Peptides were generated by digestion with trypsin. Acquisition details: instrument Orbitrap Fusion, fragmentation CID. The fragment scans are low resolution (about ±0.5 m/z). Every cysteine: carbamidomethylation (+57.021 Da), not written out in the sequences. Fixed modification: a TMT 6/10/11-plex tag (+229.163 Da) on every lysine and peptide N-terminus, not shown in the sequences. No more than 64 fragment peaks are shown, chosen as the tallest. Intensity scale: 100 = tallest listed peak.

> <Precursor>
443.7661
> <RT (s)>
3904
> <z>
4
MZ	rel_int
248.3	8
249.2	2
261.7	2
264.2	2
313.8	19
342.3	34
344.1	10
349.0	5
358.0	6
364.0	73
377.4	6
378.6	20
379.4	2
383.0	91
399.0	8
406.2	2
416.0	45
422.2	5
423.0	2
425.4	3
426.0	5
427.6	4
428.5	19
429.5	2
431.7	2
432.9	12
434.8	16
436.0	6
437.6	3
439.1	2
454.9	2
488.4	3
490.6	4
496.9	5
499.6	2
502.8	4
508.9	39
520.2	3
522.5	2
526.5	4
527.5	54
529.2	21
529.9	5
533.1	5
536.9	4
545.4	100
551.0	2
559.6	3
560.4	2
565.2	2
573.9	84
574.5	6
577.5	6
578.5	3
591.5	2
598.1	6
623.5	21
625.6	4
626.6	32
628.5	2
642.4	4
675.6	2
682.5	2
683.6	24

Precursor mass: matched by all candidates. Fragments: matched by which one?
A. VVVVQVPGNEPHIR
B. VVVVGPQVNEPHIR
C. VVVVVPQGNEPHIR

B, that is, VVVVGPQVNEPHIR.

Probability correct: 99%
Annotated peaks: 364.0 [y(9)+++]; 416.0 [y(11)+++]; 425.4 [y(3)]; 428.5 [b(2)]; 429.5 [b(2) 13C]; 432.9 [y(7)++]; 522.5 [y(4)]; 527.5 [b(3)]; 545.4 [y(9)++]; 573.9 [y(10)++]; 623.5 [y(11)++]; 626.6 [b(4)]; 683.6 [b(5)]